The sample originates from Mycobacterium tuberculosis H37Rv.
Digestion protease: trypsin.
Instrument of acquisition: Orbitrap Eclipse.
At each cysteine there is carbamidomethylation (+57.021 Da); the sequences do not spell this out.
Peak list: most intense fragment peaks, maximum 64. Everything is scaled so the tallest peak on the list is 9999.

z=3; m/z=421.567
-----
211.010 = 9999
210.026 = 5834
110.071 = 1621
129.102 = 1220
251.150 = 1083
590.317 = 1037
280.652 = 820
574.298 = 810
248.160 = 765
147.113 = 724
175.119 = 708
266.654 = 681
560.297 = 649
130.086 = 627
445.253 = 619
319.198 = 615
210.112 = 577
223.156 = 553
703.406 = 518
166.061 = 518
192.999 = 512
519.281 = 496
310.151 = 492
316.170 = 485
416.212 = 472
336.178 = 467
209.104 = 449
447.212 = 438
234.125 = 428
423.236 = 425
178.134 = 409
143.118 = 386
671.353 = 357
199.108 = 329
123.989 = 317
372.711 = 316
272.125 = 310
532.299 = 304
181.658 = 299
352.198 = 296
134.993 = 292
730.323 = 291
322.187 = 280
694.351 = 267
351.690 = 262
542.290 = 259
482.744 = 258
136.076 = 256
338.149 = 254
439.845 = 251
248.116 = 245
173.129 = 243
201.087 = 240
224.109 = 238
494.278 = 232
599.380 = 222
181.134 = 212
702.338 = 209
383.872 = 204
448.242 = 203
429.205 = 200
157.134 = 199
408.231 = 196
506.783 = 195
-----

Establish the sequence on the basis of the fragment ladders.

The precursor is at m/z 421.567, its charge is 3+, and its neutral mass is 1261.679 Da.

The y ladder begins at 19.018 (water plus a proton) and is read from the C-terminus:
y1 147.113: +128.095 = K
y2 248.160: +101.047 = T
y3 319.198: +71.038 = A
y4 448.242: +129.044 = E
y5 519.281: +71.039 = A
y6 590.317: +71.036 = A
y7 703.406: +113.089 = L/I
The last y ion falls 559.28 short of MH+, which corresponds to a stretch that the mass alone does not identify

Reading the b ions from the N-terminus, with a proton (1.007) as the start:
b2 251.150: +250.143 = a gap, perhaps H + L/I
b3 322.187: +71.037 = A
b4 423.236: +101.049 = T
b5 560.297: +137.061 = H

That gives (250.143 Da)ATHLAAEATK; these steps do not settle the rest. L stands for leucine or isoleucine, which have the same mass.

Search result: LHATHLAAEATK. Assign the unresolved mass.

250.143 Da is LH, whose residues add up to 250.143.
Whole peptide: calculated 1261.678 Da, measured 1261.679.

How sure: 99%
Annotation: Imm-H = 110.071; y1-18 = 129.102; b2 = 251.150; y6 = 590.317; b5^2 = 280.652; y2 = 248.160; y1 = 147.113; b5 = 560.297; y1-17 = 130.086; y3 = 319.198; a2 = 223.156; y7 = 703.406; y5 = 519.281; HAT internal = 310.151; HATH internal = 447.212; b4 = 423.236; b7^2 = 372.711; AAE internal = 272.125; a5 = 532.299; y7^2 = 352.198; b3 = 322.187; b5-18 = 542.290; y11^3 = 383.872; y4 = 448.242; b8^2 = 408.231; y10^2 = 506.783